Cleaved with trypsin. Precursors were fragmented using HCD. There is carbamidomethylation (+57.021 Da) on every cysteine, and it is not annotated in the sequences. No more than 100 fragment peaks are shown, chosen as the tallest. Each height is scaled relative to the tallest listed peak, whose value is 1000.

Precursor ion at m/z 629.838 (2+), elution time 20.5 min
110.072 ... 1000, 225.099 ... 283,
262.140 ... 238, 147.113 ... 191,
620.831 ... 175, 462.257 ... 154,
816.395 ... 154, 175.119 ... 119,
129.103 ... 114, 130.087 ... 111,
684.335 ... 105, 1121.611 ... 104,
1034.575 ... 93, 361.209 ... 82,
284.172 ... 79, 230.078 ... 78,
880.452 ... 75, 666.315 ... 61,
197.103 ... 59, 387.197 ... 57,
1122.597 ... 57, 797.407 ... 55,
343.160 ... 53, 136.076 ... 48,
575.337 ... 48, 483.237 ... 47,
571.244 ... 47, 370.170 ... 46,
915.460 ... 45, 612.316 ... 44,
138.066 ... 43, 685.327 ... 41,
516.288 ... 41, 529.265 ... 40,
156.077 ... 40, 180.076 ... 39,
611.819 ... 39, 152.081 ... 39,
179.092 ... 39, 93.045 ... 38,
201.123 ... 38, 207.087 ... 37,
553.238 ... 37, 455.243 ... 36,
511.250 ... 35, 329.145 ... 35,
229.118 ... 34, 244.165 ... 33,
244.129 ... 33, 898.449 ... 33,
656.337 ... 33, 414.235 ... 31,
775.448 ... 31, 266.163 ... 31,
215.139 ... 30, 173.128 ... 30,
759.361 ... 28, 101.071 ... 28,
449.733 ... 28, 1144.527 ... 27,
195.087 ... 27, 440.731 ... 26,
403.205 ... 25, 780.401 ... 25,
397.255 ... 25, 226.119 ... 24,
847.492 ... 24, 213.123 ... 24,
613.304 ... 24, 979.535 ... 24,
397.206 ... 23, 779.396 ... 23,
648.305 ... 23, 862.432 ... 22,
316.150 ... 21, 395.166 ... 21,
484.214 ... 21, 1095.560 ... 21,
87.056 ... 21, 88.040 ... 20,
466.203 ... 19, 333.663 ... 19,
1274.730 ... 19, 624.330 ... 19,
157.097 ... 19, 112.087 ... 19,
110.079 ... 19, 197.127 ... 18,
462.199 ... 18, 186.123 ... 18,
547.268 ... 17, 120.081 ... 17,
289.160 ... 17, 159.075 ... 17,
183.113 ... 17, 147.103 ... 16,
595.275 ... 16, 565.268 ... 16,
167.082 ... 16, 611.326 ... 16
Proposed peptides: {"HSSTASLITVDK": 0.99}
PTMs: none; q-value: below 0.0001; Stretches of unproven order: S3-A5
Interpreted peaks: y1 (147.113); y2 (262.140); y3 (361.209); y4 (462.257); y5 (575.337); y7 (775.448); y10 (1034.575); y11 (1121.611); b2 (225.099); b5 (484.214); b6 (571.244); b7 (684.335); b8 (797.407); b9 (898.449); b9++ (449.733); y1-H2O (129.103); y1-NH3 (130.087); y2-H2O (244.129); b2-H2O (207.087); b4-H2O (395.166); b5-H2O (466.203); b6-H2O (553.238); b7-H2O (666.315); b7-H2O++ (333.663); b8-H2O (779.396); b9-H2O (880.452); b9-H2O++ (440.731); b10-H2O (979.535); a2 (197.103); a7 (656.337); p-H2O++ (620.831); int. AS (159.075); int. SL-CO (173.128); int. SL-H2O (183.113); int. IT-H2O (197.127); int. SL (201.123); int. IT (215.139); int. TVD (316.150); Imm-D (88.040); Imm-H (110.072)